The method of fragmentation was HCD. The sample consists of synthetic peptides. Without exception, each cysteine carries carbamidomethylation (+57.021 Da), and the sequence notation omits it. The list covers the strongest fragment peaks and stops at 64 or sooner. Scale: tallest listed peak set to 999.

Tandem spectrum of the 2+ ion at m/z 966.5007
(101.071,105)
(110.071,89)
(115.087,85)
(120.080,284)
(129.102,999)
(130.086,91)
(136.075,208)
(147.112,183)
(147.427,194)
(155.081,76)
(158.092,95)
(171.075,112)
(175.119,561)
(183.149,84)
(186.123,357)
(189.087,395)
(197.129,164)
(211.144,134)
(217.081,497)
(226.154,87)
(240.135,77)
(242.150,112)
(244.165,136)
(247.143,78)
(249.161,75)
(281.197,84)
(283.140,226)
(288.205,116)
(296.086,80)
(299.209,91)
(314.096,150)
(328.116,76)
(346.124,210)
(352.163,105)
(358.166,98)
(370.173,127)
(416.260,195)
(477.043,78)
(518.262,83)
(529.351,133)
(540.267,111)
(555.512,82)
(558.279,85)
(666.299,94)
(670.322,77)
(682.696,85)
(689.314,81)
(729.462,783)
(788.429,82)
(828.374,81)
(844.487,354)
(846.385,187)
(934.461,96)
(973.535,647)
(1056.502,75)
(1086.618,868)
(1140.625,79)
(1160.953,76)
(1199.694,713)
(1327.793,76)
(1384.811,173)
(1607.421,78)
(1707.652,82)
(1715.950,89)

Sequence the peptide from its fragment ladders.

From precursor m/z 966.5007 and charge 2+, the neutral mass comes to 1930.987 Da.

y fragments, read from the C-terminus, starting with one water and one proton (19.018):
y1 175.119: +156.101 = R
y2 288.205: +113.086 = L/I
y3 416.260: +128.055 = Q
y4 529.351: +113.091 = L/I
y6 729.462: +200.111 = possibly L/I + S, or T + V (order not shown)
y7 844.487: +115.025 = D
y8 973.535: +129.048 = E
y9 1086.618: +113.083 = L/I
y10 1199.694: +113.076 = L/I
y11 1327.793: +128.099 = K
y12 1384.811: +57.018 = G
Final y -> MH+: 547.18 = a gap of unknown composition

Reading from the N-terminal end, the b series starts at a proton (1.007):
b2 217.081: +216.074 = possibly D + T, or E + S (order not shown)
b3 346.124: +129.043 = E
b? 846.385: +500.261 = a gap of unknown composition

Between the cleavages of b 346.124 and y 1384.811, by the precursor mass: 202.07 = possibly A + M, or D + S (order not shown)

Partial sequence: <gap 216.074>E<gap 202.07>GKLLED<gap 200.111>LQLR. L is written for L/I.

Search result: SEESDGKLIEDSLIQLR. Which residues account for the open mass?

SE weighs 216.075, for the gap of 216.074.
SD weighs 202.059, for the gap of 202.07.
SL weighs 200.116, for the gap of 200.111.
Its calculated mass is 1930.985 Da, and the precursor gives 1930.987.

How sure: firm, 99%
Assigned peaks: 175.119 y1 | 288.205 y2 | 416.260 y3 | 529.351 y4 | 729.462 y6 | 844.487 y7 | 973.535 y8 | 1086.618 y9 | 1199.694 y10 | 1327.793 y11 | 1384.811 y12 | 217.081 b2 | 346.124 b3 | 846.385 b8 | 158.092 y1-17 | 328.116 b3-18 | 828.374 b8-18 | 189.087 a2 | 186.123 internal GK | 242.150 internal IQ | 299.209 internal GKL | 101.071 imm Q